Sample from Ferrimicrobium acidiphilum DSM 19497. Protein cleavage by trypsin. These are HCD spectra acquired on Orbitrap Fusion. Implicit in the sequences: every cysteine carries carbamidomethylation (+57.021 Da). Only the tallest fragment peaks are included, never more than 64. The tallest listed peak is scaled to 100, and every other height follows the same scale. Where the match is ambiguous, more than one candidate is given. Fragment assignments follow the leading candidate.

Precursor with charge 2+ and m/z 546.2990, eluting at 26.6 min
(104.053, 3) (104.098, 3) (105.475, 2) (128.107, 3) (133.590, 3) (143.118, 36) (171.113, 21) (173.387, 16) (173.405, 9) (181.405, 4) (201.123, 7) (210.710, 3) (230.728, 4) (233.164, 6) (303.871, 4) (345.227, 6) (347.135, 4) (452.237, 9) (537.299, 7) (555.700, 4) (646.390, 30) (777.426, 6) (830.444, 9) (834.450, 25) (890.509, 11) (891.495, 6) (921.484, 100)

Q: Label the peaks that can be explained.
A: y9 = 921.484, a2 = 143.118, y6 = 646.390, y8 = 834.450, b2 = 171.113, y9-H2O^2+ = 452.237, precursor-H2O^2+ = 537.299, int. SL = 201.123, y3 = 345.227, y7 = 777.426, immonium M = 104.053

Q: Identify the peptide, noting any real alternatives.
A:
- AVSGMTSLVAR (0.99)

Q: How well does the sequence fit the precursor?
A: Expected m/z 546.2975; deviation +2.7 ppm.

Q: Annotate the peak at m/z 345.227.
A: m/z 345.227 represents y3, namely the last 3 residues (VAR), charge 1+.